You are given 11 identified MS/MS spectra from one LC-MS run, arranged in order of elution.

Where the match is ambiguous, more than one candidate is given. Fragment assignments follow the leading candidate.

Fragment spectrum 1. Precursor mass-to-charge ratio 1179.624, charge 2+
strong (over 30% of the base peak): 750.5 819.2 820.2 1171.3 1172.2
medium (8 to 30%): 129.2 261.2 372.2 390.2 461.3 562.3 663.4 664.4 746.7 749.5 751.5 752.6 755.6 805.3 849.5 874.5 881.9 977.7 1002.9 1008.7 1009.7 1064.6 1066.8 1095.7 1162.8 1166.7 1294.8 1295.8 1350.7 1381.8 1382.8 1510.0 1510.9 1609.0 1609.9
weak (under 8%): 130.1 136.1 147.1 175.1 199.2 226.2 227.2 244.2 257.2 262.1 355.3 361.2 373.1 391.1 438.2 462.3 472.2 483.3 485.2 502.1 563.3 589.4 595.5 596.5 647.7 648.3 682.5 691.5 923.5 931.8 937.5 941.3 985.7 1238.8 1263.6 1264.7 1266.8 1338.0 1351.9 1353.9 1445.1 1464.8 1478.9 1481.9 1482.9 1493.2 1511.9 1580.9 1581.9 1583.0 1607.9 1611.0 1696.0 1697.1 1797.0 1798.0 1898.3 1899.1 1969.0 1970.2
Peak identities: 147.1 (y1 +K); 261.2 (y2 +N); 390.2 (y3 +E); 461.3 (y4 +A); 562.3 (y5 +T); 663.4 (y6 +T); 750.5 (y7 +S); 849.5 (y8 +V); 977.7 (y9 +Q); 1064.6 (y10 +S); 1263.6 (y12 +AQ); 1350.7 (y13 +S); 881.9 (y16++ +RQQ); 1002.9 (y18++ +QL); 1066.8 (y19++ +Q); 227.2 (b2 +LI); 355.3 (b3 +Q); 483.3 (b4 +Q); 596.5 (b5 +L); 752.6 (b6 +R); 1008.7 (b8 +QQ); 1095.7 (b9 +S); 1166.7 (b10 +A); 1294.8 (b11 +Q); 1381.8 (b12 +S); 1510.0 (b13 +Q); 755.6 (b13++); 1609.0 (b14 +V); 1696.0 (b15 +S); 1797.0 (b16 +T); 129.2 (y1-H2O); 244.2 (y2-NH3); 372.2 (y3-H2O); 199.2 (a2); 1266.8 (a11); 1353.9 (a12); 1481.9 (a13); 1580.9 (a14); 391.1 (y3 M+1); 462.3 (y4 M+1); 563.3 (y5 M+1); 664.4 (y6 M+1); 751.5 (y7 M+1); 1009.7 (b8 M+1); 1264.7 (y12 M+1); 1295.8 (b11 M+1); 1510.9 (b13 M+1); 1609.9 (b14 M+1); 1697.1 (b15 M+1); 1798.0 (b16 M+1)
Interpretation: LIQQLRQQSAQSQVSTTAENK (99%)

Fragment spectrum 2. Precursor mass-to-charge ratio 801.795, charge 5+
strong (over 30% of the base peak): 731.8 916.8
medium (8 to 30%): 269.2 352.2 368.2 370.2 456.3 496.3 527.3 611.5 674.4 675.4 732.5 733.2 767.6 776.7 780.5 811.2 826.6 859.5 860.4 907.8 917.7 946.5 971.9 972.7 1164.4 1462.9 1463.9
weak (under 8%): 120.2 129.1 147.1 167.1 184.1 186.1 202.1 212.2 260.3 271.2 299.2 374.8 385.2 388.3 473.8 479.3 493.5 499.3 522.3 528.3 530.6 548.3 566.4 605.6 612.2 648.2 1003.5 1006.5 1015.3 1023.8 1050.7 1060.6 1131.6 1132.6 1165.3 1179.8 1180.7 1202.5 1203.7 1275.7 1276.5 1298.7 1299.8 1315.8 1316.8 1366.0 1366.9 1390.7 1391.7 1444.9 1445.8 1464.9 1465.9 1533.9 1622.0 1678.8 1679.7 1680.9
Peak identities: 147.1 (y1 +K); 260.3 (y2 +L); 388.3 (y3 +K); 826.6 (y7); 1050.7 (y9 +SH); 1179.8 (y10 +E); 1462.9 (y13 +PSV); 731.8 (y13++); 767.6 (y14++ +A); 811.2 (y15++ +S); 1164.4 (y22++); 776.7 (y22+++); 271.2 (b2 +NR); 385.2 (b3 +N); 456.3 (b4 +A); 527.3 (b5 +A); 674.4 (b6 +F); 859.5 (b8 +GQ); 946.5 (b9 +S); 473.8 (b9++); 1003.5 (b10 +G); 1060.6 (b11 +G); 1131.6 (b12 +A); 566.4 (b12++); 1275.7 (b14 +GS); 1390.7 (b15 +D); 1678.8 (b18 +SNS); 1023.8 (b22++); 129.1 (y1-H2O); 1444.9 (y13-H2O); 1445.8 (y13-NH3); 368.2 (b3-NH3); 916.8 (b20++ or y17++); 120.2 (F immonium); 528.3 (b5 M+1); 675.4 (b6 M+1); 860.4 (b8 M+1); 1132.6 (b12 M+1); 1180.7 (y10 M+1); 1276.5 (b14 M+1); 1391.7 (b15 M+1); 1463.9 (y13 M+1); 1679.7 (b18 M+1)
Interpretation: NRNAAFGQSGGAGSDSNSPGNVQPNSAPSVESHPVLEKLK (99%)

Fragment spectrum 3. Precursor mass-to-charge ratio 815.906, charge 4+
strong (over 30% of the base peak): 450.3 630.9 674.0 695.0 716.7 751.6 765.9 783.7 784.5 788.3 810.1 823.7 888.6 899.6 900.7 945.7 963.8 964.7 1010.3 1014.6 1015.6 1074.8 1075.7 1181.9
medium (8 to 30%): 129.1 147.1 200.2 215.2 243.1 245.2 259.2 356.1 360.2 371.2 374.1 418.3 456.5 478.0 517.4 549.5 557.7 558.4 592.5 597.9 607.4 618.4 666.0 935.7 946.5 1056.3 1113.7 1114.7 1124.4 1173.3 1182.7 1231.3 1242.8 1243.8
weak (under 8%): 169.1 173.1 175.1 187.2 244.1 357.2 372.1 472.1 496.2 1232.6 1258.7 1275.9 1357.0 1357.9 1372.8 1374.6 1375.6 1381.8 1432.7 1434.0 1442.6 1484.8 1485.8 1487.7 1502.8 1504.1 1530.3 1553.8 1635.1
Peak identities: 147.1 (y1 +K); 418.3 (y4 +GTI); 517.4 (y5 +V); 259.2 (y5++); 618.4 (y6 +T); 899.6 (y9 +PAL); 450.3 (y9++); 1014.6 (y10 +D); 1113.7 (y11 +V); 1242.8 (y12 +E); 666.0 (b11++); 765.9 (b13++ +TV); 823.7 (b14++ +D); 549.5 (b14+++); 945.7 (b16++ +ED); 630.9 (b16+++); 1010.3 (b17++ +E); 674.0 (b17+++); 1074.8 (b18++ +E); 1124.4 (b19++ +V); 1181.9 (b20++ +D); 788.3 (b20+++); 1372.8 (b24++); 243.1 (y2-NH3); 371.2 (b3-H2O); 129.1 (a1 or y1-H2O); 557.7 (b9++ or y11++); 592.5 (b15+++ or b10-H2O++); 716.7 (b18+++ or b12++); 900.7 (y9 M+1); 1015.6 (y10 M+1); 1243.8 (y12 M+1)
Interpretation: RTMRPTQKDSETVDEDEEVDPALTVGTIK (99%)

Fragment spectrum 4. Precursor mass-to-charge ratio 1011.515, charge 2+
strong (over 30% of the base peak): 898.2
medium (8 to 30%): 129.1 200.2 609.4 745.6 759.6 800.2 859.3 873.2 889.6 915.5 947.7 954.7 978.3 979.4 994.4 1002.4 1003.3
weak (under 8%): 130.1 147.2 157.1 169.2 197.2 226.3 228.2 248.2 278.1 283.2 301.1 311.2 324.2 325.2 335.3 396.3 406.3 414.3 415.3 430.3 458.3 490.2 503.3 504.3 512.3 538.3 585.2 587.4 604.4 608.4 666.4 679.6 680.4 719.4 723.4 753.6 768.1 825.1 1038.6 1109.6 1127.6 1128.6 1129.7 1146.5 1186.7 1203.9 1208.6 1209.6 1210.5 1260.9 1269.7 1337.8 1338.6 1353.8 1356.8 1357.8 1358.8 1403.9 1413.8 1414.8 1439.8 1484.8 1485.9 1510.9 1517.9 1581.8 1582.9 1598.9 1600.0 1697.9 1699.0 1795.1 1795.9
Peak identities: 147.2 (y1 +K); 278.1 (y2 +M); 512.3 (y4 +PH); 609.4 (y5 +P); 666.4 (y6 +G); 753.6 (y7 +S); 1038.6 (y9 +RE); 1109.6 (y10 +A); 1208.6 (y11 +V); 1337.8 (y12 +E); 1484.8 (y13 +F); 1598.9 (y14 +N); 800.2 (y14++); 1697.9 (y15 +V); 1795.1 (y16 +P); 898.2 (y16++); 954.7 (y17++ +L); 228.2 (b2 +NL); 325.2 (b3 +P); 538.3 (b5 +VN); 1269.7 (b11); 1356.8 (b12 +S); 1413.8 (b13 +G); 1510.9 (b14 +P); 873.2 (b16++ +PH); 129.1 (y1-H2O); 1581.8 (y14-NH3); 406.3 (b4-H2O); 200.2 (a2); 396.3 (a4); 1002.4 (parent-H2O++); 1414.8 (b13 M+1); 1485.9 (y13 M+1); 1582.9 (y14-NH3 M+1); 1600.0 (y14 M+1); 1795.9 (y16 M+1)
Interpretation: NLPVNFEVARESGPPHMK (99%)

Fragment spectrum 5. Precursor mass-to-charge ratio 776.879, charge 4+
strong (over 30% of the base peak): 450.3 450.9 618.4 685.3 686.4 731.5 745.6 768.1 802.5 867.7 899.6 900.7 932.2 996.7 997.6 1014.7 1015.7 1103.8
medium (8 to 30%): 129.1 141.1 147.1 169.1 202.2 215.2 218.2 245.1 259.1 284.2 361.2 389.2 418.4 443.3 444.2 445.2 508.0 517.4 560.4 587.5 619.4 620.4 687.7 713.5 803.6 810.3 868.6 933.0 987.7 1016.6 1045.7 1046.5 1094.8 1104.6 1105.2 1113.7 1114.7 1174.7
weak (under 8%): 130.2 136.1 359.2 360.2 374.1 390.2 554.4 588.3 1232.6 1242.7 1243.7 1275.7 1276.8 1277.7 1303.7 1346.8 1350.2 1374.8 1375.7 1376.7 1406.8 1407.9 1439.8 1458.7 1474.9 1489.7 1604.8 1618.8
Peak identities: 147.1 (y1 +K); 418.4 (y4 +GTI); 517.4 (y5 +V); 259.1 (y5++); 618.4 (y6 +T); 731.5 (y7 +L); 802.5 (y8 +A); 899.6 (y9 +P); 450.3 (y9++); 1014.7 (y10 +D); 508.0 (y10++); 1113.7 (y11 +V); 1242.7 (y12 +E); 686.4 (y13++ +E); 389.2 (b3 +TMR); 587.5 (b5 +PT); 1174.7 (b10); 1275.7 (b11 +T); 1374.8 (b12 +V); 1489.7 (b13 +D); 745.6 (b13++); 1618.8 (b14 +E); 810.3 (b14++); 867.7 (b15++ +D); 932.2 (b16++ +E); 996.7 (b17++ +E); 1103.8 (b19++ +VD); 129.1 (y1-H2O); 713.5 (y7-H2O); 215.2 (b2-H2O); 987.7 (b17-H2O++); 361.2 (y3 or a3); 390.2 (b3 M+1); 803.6 (y8 M+1); 900.7 (y9 M+1); 1015.7 (y10 M+1); 1114.7 (y11 M+1); 1243.7 (y12 M+1); 1375.7 (b12 M+1)
Interpretation: TMRPTQKDSETVDEDEEVDPALTVGTIK (99%)

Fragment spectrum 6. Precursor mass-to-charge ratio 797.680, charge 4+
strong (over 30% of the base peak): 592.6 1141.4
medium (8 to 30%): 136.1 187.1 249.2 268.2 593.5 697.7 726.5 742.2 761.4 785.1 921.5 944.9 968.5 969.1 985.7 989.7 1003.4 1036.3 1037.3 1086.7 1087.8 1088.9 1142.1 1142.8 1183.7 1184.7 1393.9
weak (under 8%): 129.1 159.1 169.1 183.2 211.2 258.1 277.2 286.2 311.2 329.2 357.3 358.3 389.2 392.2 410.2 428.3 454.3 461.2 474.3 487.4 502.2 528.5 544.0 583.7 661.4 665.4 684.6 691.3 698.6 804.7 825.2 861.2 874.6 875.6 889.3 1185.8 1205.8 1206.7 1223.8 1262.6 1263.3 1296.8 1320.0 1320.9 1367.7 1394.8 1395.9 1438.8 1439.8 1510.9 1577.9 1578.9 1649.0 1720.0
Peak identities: 487.4 (y4); 1086.7 (y10); 544.0 (y10++); 1183.7 (y11 +P); 592.6 (y11++); 1296.8 (y12 +L); 1393.9 (y13 +P); 697.7 (y13++); 944.9 (y27+++); 968.5 (y28+++ +A); 187.1 (b2 +VS); 286.2 (b3 +V); 357.3 (b4 +A); 428.3 (b5 +A); 1003.4 (b20++); 129.1 (y1-H2O); 169.1 (b2-H2O); 268.2 (b3-H2O); 410.2 (b5-H2O); 159.1 (a2); 258.1 (a3); 989.7 (y9 or y19++); 1087.8 (y10 M+1); 1184.7 (y11 M+1); 1394.8 (y13 M+1)
Interpretation: VSVAAGSEEDHKLGTLSLPLPPAQTSDRLAK (90%)

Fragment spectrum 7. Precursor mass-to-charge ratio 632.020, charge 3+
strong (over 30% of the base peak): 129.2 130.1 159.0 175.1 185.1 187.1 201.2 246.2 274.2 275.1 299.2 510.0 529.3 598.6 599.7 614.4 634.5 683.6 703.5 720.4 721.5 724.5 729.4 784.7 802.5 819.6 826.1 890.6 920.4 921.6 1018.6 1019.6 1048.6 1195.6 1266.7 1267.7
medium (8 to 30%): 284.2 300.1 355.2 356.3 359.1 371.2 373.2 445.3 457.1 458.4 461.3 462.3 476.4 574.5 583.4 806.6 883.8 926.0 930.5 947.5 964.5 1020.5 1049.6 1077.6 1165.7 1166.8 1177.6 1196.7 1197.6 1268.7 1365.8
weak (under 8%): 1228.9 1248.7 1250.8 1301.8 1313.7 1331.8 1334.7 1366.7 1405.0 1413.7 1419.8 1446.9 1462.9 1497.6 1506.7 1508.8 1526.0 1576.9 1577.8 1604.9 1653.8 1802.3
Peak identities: 806.6 (y6); 461.3 (y7++ +D); 1018.6 (y8 +P); 510.0 (y8++); 1165.7 (y9 +F); 1266.7 (y10 +T); 1365.8 (y11 +V); 683.6 (y11++); 883.8 (y15++); 371.2 (b3 +KEL); 529.3 (b5 +SA); 729.4 (b7 +VT); 129.2 (y1-H2O); 574.5 (y9-H2O++); 1248.7 (y10-H2O); 1419.8 (y12-NH3); 1506.7 (y13-NH3); 583.4 (y9++ or b15+++); 1019.6 (y8 M+1); 1267.7 (y10 M+1); 1366.7 (y11 M+1)
Interpretation: KELSAVTFPDIIRNYK (99%)

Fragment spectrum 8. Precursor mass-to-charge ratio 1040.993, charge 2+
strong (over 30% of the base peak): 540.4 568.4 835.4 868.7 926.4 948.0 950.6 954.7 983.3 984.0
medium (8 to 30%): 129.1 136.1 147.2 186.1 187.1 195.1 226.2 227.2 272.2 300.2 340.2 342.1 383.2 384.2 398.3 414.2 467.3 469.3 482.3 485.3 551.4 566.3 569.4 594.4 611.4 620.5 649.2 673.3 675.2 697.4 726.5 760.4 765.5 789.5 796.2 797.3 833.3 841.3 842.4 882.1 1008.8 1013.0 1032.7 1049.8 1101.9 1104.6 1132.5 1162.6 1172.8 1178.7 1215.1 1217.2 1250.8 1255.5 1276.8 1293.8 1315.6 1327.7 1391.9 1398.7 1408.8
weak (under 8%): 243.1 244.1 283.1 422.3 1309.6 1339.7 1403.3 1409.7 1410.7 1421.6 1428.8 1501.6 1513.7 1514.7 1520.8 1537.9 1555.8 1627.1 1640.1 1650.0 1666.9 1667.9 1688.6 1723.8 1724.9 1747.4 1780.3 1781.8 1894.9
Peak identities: 673.3 (y8); 1513.7 (y16); 398.3 (b3 +QIR); 568.4 (b5 +GI); 835.4 (b8 +PGL); 950.6 (b9 +D); 1049.8 (b10 +V); 1178.7 (b11 +E); 1293.8 (b12 +D); 1408.8 (b13 +D); 1537.9 (b14 +E); 1666.9 (b15 +E); 1723.8 (b16 +G); 1894.9 (b19 +GGG); 948.0 (b19++); 226.2 (y3-H2O); 283.1 (y4-H2O); 340.2 (y5-H2O); 1398.7 (y15-H2O); 551.4 (b5-NH3); 1276.8 (b12-NH3); 1520.8 (b14-NH3); 1650.0 (b15-NH3); 540.4 (a5); 569.4 (b5 M+1); 1409.7 (b13 M+1); 1514.7 (y16 M+1); 1667.9 (b15 M+1); 1724.9 (b16 M+1)
Interpretation: QIRGIPGLDVEDDEEGGGGAP (99%)

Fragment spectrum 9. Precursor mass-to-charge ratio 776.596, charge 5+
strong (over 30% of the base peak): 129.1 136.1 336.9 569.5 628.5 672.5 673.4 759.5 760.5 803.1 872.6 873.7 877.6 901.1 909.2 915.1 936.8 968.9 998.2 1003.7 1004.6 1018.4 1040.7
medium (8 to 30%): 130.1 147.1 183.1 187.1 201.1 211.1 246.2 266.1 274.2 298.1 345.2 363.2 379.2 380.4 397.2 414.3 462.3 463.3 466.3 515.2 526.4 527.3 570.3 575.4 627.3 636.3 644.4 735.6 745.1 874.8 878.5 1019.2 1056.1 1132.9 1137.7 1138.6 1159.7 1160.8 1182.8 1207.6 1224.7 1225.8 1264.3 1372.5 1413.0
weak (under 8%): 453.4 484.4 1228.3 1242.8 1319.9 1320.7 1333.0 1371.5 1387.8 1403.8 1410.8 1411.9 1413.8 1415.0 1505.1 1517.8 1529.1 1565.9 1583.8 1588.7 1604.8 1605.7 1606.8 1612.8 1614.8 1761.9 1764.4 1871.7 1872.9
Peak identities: 147.1 (y1 +K); 363.2 (y3 +SE); 462.3 (y4 +V); 575.4 (y5 +L); 672.5 (y6 +P); 336.9 (y6++); 759.5 (y7 +S); 380.4 (y7++); 872.6 (y8 +I); 1040.7 (y10 +PA); 1137.7 (y11 +P); 569.5 (y11++); 1224.7 (y12 +S); 1387.8 (y13 +Y); 1004.6 (y18++); 274.2 (b2 +SW); 345.2 (b3 +A); 1159.7 (b10); 1517.8 (b14); 1604.8 (b15 +S); 803.1 (b15++); 901.1 (b17++ +PV); 1871.7 (b18 +A); 936.8 (b18++); 1018.4 (b19++ +Y); 1182.8 (b22++ +VET); 915.1 (b25+++ +KYS); 129.1 (y1-H2O); 1207.6 (y12-NH3); 414.3 (b4-H2O); 527.3 (b5-H2O); 246.2 (a2); 136.1 (Y immonium); 673.4 (y6 M+1); 760.5 (y7 M+1); 1138.6 (y11 M+1); 1872.9 (b18 M+1)
Interpretation: SWASLFHDSKPSSSSPVAYVETKYSPPAISPLVSEK (99%)

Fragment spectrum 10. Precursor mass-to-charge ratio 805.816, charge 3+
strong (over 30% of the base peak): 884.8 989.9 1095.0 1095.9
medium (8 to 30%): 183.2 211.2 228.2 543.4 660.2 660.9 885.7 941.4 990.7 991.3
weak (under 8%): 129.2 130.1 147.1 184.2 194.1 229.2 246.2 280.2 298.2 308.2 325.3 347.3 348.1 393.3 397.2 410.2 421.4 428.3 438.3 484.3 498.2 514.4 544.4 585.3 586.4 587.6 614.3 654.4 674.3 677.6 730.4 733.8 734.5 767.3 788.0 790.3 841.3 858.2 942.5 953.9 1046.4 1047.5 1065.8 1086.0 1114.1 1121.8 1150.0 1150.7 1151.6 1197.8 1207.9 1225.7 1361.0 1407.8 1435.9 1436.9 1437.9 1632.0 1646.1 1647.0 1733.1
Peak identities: 147.1 (y1 +K); 246.2 (y2 +V); 347.3 (y3 +T); 543.4 (y5 +PV); 614.3 (y6 +A); 1197.8 (y13); 677.6 (y14++ +R); 733.8 (y15++ +I); 841.3 (y17++ +TI); 884.8 (y18++ +S); 941.4 (y19++ +I); 989.9 (y20++ +P); 660.2 (y20+++); 1046.4 (y21++ +L); 1095.0 (y22++ +P); 228.2 (b2 +VQ); 325.3 (b3 +P); 438.3 (b4 +L); 858.2 (b17++); 129.2 (y1-H2O); 211.2 (b2-NH3); 544.4 (y5 M+1)
Interpretation: VQPLPISTIIRGPTLGASAPVTVK (99%)

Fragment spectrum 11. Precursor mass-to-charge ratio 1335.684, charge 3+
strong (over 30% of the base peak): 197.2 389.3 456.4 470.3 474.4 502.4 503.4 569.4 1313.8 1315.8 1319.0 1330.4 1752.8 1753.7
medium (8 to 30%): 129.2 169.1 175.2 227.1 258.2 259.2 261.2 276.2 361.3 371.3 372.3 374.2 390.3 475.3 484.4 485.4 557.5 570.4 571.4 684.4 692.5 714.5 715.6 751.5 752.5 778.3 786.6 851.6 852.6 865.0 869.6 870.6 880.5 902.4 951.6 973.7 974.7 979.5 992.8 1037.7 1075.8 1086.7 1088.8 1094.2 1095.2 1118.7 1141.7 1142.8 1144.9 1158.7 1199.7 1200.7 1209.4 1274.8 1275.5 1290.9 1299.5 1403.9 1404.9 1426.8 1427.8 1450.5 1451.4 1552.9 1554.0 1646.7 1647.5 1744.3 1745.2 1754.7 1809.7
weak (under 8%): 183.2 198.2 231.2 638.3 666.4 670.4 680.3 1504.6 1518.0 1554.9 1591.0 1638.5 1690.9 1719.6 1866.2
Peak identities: 175.2 (y1 +R); 470.3 (y4 +PVV); 569.4 (y5 +V); 684.4 (y6 +D); 869.6 (y8 +NA); 1142.8 (y11 +GSE); 1199.7 (y12 +G); 1313.8 (y13 +N); 1426.8 (y14 +L); 1690.9 (y16 +TY); 902.4 (y17++ +L); 1450.5 (y26++); 1646.7 (y29++ +YND); 1752.8 (y31++ +PD); 276.2 (b2 +KF); 389.3 (b3 +L); 502.4 (b4 +I); 714.5 (b6 +PD); 1403.9 (b23++); 1504.6 (b26++ +GGS); 851.6 (y8-H2O); 258.2 (b2-H2O); 371.3 (b3-H2O); 484.4 (b4-H2O); 485.4 (b4-NH3); 361.3 (a3); 474.4 (a4); 390.3 (b3 M+1); 503.4 (b4 M+1); 570.4 (y5 M+1); 1200.7 (y12 M+1)
Interpretation: KFLIPDYNDEIRQAQLQELTYLNGGSENADVPVVR (99%)

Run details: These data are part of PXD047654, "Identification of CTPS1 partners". The origin of the sample is Homo sapiens. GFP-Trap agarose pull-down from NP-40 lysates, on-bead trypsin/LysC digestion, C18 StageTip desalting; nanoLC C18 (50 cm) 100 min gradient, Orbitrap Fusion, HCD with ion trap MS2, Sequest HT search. Sample conditions: strain: HEK293T; material: cells; extract: GFP-Trap immunoprecipitate, on-bead tryptic digest. Protease used: trypsin. Acquired on Orbitrap Fusion with HCD. Expect fragment mass errors of up to 0.5 m/z.